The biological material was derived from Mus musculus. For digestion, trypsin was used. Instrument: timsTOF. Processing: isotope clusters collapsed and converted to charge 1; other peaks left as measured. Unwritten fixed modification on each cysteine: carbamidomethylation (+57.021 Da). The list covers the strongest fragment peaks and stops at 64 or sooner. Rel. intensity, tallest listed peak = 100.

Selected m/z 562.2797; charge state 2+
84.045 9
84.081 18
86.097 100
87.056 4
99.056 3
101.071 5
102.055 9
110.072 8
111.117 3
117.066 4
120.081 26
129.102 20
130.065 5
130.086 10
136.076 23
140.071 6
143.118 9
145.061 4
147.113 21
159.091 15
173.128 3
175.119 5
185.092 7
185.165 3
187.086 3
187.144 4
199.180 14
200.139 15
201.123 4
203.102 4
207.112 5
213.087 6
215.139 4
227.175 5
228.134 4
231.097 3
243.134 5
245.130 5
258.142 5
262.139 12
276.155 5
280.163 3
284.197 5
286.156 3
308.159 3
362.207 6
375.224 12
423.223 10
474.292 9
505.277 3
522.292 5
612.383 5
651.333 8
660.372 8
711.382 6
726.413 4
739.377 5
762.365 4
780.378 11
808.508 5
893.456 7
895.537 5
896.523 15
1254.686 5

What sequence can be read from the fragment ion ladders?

Since the precursor at m/z 562.2797 has charge 2+, its neutral mass is 1122.545 Da.

Start at 19.018 (water plus a proton) and follow the y series from the C-terminus:
y1 147.113: +128.095 = K
y2 276.155: +129.042 = E
y3 423.223: +147.068 = F
y4 522.292: +99.069 = V
y5 651.333: +129.041 = E
y6 780.378: +129.045 = E
y7 893.456: +113.078 = L/I
Last y -> MH+ (whole peptide): 230.10 = possibly E + T, or M + V

Putting the steps together: [230.10 Da]LEEVFEK. This is not a full sequence. L = Leu or Ile.

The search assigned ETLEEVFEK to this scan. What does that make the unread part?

230.10 = ET (calculated 230.090)
Calculated mass 1122.544 Da; observed 1122.545 Da.

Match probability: 99%
Labelled peaks: 147.113: y1+; 276.155: y2+; 423.223: y3+; 522.292: y4+; 651.333: y5+; 780.378: y6+; 893.456: y7+; 231.097: b2+; 129.102: y1-H2O+; 130.086: y1-NH3+; 258.142: y2-H2O+; 762.365: y6-H2O+; 213.087: b2-H2O+; 102.055: a1+; 203.102: a2+; 187.144: int(TL-CO); 215.139: int(TL); 243.134: int(LE); 84.045: imm E-H2O; 84.081: imm K-NH3; 86.097: imm L/I; 120.081: imm F